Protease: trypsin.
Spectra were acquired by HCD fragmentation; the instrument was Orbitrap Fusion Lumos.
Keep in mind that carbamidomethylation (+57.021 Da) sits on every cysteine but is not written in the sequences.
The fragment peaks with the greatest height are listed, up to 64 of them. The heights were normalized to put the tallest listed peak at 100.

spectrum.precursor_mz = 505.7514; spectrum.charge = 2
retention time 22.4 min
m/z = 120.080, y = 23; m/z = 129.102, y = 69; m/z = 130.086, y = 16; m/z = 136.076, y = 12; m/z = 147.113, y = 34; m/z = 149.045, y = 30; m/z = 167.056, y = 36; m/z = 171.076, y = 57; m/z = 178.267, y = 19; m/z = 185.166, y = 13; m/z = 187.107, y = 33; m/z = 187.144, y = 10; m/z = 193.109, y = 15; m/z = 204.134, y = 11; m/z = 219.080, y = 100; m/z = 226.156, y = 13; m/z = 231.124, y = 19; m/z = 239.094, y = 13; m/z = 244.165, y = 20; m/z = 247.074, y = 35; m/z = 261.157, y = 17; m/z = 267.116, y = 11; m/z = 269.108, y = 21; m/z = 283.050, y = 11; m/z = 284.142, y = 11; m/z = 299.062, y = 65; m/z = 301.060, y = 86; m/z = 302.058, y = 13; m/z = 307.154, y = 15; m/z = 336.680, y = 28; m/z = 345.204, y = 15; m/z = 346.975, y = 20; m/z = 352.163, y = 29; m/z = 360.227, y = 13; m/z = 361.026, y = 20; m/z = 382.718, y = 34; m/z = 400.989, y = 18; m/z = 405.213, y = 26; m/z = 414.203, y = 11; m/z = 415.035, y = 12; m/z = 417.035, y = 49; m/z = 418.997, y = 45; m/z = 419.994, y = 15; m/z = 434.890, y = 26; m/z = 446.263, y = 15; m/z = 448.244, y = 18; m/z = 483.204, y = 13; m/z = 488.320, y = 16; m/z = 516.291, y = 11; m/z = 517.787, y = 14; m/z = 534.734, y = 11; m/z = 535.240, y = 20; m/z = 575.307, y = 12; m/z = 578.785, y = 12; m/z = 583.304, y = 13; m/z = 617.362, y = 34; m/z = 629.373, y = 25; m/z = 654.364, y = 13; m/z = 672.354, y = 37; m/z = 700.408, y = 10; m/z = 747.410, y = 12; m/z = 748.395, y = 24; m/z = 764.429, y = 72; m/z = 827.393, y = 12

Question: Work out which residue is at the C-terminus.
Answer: It is lysine (K).

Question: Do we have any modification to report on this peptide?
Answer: The answer is no.

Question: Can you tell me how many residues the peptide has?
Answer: The peptide is 8 residues long.

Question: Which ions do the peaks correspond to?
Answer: y1 = 147.113, y2 = 261.157, y3 = 360.227, y4 = 488.320, y5 = 617.362, y6 = 764.429, y6 2+ = 382.718, y7 2+ = 448.244, b2 = 247.074, y1-H2O = 129.102, y1-NH3 = 130.086, y6-NH3 = 747.410, a2 = 219.080, internal FEK = 405.213, F immonium = 120.080

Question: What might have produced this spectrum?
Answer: DMFEKVNK [high]
Probable co-eluting peptide: DVHMPKHPELADK (3+), giving b3 = 352.163, y4 = 446.263, b4 = 483.204, y5 = 575.307, y6 = 672.354